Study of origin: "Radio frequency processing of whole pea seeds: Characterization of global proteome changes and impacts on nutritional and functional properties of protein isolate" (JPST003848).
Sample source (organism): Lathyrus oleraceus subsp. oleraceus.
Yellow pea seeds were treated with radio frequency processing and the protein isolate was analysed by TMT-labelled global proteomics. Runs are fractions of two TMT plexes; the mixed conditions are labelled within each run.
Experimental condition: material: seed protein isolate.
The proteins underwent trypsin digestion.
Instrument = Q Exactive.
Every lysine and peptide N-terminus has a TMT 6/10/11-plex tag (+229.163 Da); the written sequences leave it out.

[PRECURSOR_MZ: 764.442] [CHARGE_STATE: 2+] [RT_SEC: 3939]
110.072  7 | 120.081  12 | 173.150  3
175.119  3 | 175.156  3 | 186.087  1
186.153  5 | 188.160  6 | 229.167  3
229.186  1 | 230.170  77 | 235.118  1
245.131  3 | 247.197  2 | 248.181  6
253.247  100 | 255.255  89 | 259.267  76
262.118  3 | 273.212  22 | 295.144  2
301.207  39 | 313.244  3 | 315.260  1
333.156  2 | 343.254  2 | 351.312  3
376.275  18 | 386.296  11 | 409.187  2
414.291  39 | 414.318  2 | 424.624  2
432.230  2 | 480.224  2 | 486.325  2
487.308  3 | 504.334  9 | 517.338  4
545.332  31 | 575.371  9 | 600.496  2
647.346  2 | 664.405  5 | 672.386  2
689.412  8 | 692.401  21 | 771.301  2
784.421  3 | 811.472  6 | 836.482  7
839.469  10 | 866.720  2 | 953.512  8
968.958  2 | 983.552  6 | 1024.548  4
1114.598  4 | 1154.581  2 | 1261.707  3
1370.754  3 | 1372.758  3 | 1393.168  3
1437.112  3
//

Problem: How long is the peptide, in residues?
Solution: The peptide has 9 residues.

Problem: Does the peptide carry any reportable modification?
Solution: None to report.

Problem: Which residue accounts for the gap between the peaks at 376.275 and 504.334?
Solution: The gap equals 128.059 and corresponds to glutamine (Q), which has a residue mass of 128.059.

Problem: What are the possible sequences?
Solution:
  ALMFFNAQK, 0.99

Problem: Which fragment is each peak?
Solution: 230.170 (whole tag), 414.291 (b2), 301.207 (b1), 545.332 (b3), 273.212 (a1), 692.401 (b4), 376.275 (y1), 120.081 (imm. F), 386.296 (a2), 839.469 (b5), 575.371 (y3), 504.334 (y2), 953.512 (b6), 689.412 (y4), 836.482 (y5), 811.472 (a5), 983.552 (y6), 664.405 (a4), 1024.548 (b7), 517.338 (a3), 1114.598 (y7), 487.308 (y2-NH3), 672.386 (y4-NH3), 333.156 (internal-FNA), 480.224 (internal-FFNA), 486.325 (y2-H2O), 409.187 (internal-FFN)

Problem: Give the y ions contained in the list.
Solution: y1, y2, y3, y4, y5, y6 and y7.

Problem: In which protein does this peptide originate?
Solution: Endoglucanase (KIW84_014684, A0A9D5GZR1, Pisum sativum), residues 117 to 125.

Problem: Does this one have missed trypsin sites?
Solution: None.